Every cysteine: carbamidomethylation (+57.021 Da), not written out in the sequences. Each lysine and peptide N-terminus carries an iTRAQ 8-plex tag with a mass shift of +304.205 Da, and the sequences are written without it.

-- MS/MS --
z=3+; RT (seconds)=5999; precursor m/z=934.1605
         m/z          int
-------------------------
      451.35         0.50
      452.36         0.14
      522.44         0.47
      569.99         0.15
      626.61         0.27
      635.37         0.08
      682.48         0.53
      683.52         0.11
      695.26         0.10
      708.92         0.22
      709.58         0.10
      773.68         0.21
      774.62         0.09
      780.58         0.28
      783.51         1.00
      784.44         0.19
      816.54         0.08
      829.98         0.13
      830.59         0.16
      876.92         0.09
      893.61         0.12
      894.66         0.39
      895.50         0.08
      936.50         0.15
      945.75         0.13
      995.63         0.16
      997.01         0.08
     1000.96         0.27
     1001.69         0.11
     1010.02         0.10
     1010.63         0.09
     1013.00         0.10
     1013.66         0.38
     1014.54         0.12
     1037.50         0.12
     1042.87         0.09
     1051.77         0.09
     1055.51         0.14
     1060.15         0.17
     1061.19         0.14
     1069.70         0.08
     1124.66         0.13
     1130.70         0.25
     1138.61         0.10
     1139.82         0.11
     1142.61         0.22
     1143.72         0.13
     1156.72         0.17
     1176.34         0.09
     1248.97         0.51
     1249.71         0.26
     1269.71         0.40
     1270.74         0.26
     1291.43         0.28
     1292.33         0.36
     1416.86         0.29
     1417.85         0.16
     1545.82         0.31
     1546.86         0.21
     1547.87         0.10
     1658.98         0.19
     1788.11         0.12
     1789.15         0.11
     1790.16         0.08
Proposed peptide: FSQLFQTLFELETETCAK
Probability: 99%
Molecular formula: C113[13C]14H198N28[15N]2O38S
Backbone bonds with an ion: 12 of 17
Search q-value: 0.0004
Protein: Splicing factor, arginine/serine-rich 14 (Predicted) (Sugp2, A6KA71)
Position in protein: 337-354
Neutral mass: 2799.460 Da
Stretches of unproven order: F1-L4, F5-Q6, T13-E14
Identified fragments:
mz,ion
451.35,y1+ +K
522.44,y2+ +A
682.48,y3+ +C
783.51,y4+ +T
1013.66,y6+ +TE
1142.61,y7+ +E
780.58,b4+
1055.51,b6+ +FQ
1156.72,b7+ +T
1269.71,b8+ +L
1416.86,b9+ +F
708.92,b9++
1545.82,b10+ +E
773.68,b10++
1658.98,b11+ +L
829.98,b11++
1788.11,b12+ +E
894.66,b12++
1060.15,b15++ +TET
995.63,y6-H2O+
1124.66,y7-H2O+
1138.61,b7-H2O+
683.52,y3+ isotope
784.44,y4+ isotope
1014.54,y6+ isotope
1143.72,y7+ isotope
1270.74,b8+ isotope
1417.85,b9+ isotope
1546.86,b10+ isotope
1789.15,b12+ isotope

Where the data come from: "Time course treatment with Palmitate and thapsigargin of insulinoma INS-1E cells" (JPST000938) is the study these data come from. Sampled organism(s): Rattus rattus. For digestion, trypsin was used. Spectra from LTQ Orbitrap Velos, fragmentation method CID. Fragment masses are of low resolution, good to about 0.5 m/z.